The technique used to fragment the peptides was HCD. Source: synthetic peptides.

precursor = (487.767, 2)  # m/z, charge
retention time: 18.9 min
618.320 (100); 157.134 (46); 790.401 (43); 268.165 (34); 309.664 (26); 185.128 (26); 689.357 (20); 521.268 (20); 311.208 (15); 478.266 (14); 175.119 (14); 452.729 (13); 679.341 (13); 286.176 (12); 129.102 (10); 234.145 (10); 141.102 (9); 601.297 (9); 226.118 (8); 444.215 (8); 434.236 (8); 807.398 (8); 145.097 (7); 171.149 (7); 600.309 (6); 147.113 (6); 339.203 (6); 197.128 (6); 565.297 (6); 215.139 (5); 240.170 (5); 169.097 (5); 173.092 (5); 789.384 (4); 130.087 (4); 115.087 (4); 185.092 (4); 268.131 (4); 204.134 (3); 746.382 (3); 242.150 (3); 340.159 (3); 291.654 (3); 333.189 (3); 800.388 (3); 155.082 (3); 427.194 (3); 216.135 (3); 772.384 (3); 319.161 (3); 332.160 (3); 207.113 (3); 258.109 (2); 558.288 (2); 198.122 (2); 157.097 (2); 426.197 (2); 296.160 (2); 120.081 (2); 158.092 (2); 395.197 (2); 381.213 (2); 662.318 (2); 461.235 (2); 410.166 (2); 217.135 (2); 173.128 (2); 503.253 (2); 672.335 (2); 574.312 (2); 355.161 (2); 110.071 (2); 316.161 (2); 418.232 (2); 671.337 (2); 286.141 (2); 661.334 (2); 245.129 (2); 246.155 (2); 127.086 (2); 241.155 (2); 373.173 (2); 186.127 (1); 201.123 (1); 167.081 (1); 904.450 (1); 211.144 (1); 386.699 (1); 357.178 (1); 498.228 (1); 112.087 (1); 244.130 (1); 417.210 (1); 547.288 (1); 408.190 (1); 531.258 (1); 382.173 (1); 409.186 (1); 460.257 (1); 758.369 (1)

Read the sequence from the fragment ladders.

The 2+ precursor at m/z 487.767 corresponds to a neutral mass of 973.519 Da.

y ladder, starting at 19.018 for water plus a proton, read from the C-terminus:
y1 175.119: +156.101 = R
y2 246.155: +71.036 = A
y3 333.189: +87.034 = S
y4 434.236: +101.047 = T
y5 521.268: +87.032 = S
y6 618.320: +97.052 = P
y7 689.357: +71.037 = A
y8 790.401: +101.044 = T
From the final y ion to the full peptide (MH+): 184.13 = a mass that would fit A + L/I

b ions read from the N-terminal end; the starting point is a proton (1.007):
b2 185.128: +184.121 = a mass that would fit A + L/I
b3 286.176: +101.048 = T

Together the steps give <gap 184.121>TAPSTSAR, with each open stretch written as its mass.

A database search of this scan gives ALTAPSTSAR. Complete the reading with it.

- AL: calculated 184.121, observed 184.121
Its calculated mass is 973.519 Da, and the precursor gives 973.519.

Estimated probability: 0.99
Peak identities: 175.12 is y_1 +R; 246.16 is y_2 +A; 333.19 is y_3 +S; 434.24 is y_4 +T; 521.27 is y_5 +S; 618.32 is y_6 +P; 309.66 is y_6 2+; 689.36 is y_7 +A; 790.40 is y_8 +T; 185.13 is b_2 +AL; 286.18 is b_3 +T; 158.09 is y_1-NH3; 316.16 is y_3-NH3; 417.21 is y_4-NH3; 503.25 is y_5-H2O; 600.31 is y_6-H2O; 601.30 is y_6-NH3; 672.34 is y_7-NH3; 386.70 is y_8-H2O 2+; 268.17 is b_3-H2O; 339.20 is b_4-H2O; 157.13 is a_2; 141.10 is internal AP-CO; 145.10 is internal TA-CO; 155.08 is internal TA-H2O; 157.10 is internal PS-CO; 167.08 is internal PS-H2O; 169.10 is internal AP; 173.09 is internal TA; 185.09 is internal PS; 197.13 is internal LT-H2O; 215.14 is internal LT; 268.13 is internal PST-H2O; 286.14 is internal PST; 357.18 is internal TAPS; 373.17 is internal PSTS; 112.09 is imm. R-NH3